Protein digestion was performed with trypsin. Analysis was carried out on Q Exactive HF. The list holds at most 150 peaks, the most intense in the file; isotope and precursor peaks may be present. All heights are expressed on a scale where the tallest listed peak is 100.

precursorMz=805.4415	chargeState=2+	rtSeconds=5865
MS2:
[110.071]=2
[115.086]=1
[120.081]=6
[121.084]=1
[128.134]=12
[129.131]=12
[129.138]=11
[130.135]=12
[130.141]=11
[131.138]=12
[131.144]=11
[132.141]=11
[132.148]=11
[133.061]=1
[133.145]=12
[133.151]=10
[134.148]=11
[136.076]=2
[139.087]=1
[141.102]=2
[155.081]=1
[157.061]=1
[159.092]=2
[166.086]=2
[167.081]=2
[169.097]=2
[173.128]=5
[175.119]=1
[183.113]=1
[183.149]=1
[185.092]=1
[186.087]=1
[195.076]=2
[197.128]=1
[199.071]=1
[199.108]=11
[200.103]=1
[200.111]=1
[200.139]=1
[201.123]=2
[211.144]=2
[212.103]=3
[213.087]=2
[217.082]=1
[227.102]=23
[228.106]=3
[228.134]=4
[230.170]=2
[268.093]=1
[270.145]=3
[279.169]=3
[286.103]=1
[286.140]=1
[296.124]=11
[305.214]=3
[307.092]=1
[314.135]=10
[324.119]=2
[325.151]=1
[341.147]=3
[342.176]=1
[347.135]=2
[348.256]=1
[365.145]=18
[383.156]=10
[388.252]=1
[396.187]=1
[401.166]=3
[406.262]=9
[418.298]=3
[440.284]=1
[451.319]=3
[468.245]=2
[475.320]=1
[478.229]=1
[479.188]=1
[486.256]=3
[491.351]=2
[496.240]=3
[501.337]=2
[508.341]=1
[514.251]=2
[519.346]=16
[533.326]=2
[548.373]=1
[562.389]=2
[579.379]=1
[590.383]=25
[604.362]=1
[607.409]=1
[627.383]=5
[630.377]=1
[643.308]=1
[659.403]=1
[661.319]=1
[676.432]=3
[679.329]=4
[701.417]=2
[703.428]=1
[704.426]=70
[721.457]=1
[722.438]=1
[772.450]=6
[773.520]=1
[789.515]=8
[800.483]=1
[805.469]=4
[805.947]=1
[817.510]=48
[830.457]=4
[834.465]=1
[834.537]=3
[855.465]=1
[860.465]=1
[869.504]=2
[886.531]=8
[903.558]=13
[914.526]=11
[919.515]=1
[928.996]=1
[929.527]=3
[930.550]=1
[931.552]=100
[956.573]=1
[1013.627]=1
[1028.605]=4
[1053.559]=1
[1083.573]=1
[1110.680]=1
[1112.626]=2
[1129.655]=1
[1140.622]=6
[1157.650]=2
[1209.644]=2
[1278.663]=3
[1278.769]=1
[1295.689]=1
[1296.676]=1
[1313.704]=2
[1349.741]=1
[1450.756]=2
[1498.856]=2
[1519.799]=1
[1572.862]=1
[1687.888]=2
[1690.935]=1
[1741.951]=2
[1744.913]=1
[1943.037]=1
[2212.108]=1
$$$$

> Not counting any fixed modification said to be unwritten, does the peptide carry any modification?
Yes, the peptide carries a TMTpro tag on the N-terminus.

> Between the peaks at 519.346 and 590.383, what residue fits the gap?
The gap comes to 71.037. The residue that fits is alanine (A), residue mass 71.037.

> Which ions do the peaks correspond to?
166.086 [y1+]; 279.169 [y2+]; 679.329 [y6+]; 406.262 [b1+]; 519.346 [b2+]; 590.383 [b3+]; 704.426 [b4+]; 817.510 [b5+]; 931.552 [b6+]; 1028.605 [b7+]; 1157.650 [b8+]; 661.319 [y6-H2O+]; 501.337 [b2-H2O+]; 800.483 [b5-NH3+]; 914.526 [b6-NH3+]; 1140.622 [b8-NH3+]; 1313.704 [b10-H2O+]; 491.351 [a2+]; 562.389 [a3+]; 676.432 [a4+]; 789.515 [a5+]; 903.558 [a6+]; 1129.655 [a8+]; 173.128 [int(SL-CO)]; 183.113 [int(SL-H2O)]; 186.087 [int(AN)]; 199.071 [int(ES-H2O)]; 199.108 [int(PE-CO)]; 200.139 [int(NL-CO)]; 201.123 [int(SL)]; 212.103 [int(NP)]; 217.082 [int(ES)]; 227.102 [int(PE)]; 228.134 [int(NL)]; 296.124 [int(PES-H2O)]; 314.135 [int(PES)]; 341.147 [int(NPE)]; 342.176 [int(NLN)]; 401.166 [int(PESS)]; 514.251 [int(PESSL)]; 120.081 [imm(F)]; 305.214 [whole tag]; 128.134 [tag reporter]; 129.131 [tag reporter]; 129.138 [tag reporter]; 130.135 [tag reporter]; 130.141 [tag reporter]; 131.138 [tag reporter]; 131.144 [tag reporter]; 132.141 [tag reporter]; 132.148 [tag reporter]; 133.145 [tag reporter]; 133.151 [tag reporter]; 134.148 [tag reporter]; 121.084 [imm(F) M+1]; 200.111 [int(PE-CO) M+1]; 228.106 [int(PE) M+1]

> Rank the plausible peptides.
- (tmtpro)-TLANLNPESSLF, secure

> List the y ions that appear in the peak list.
y1, y2 and y6.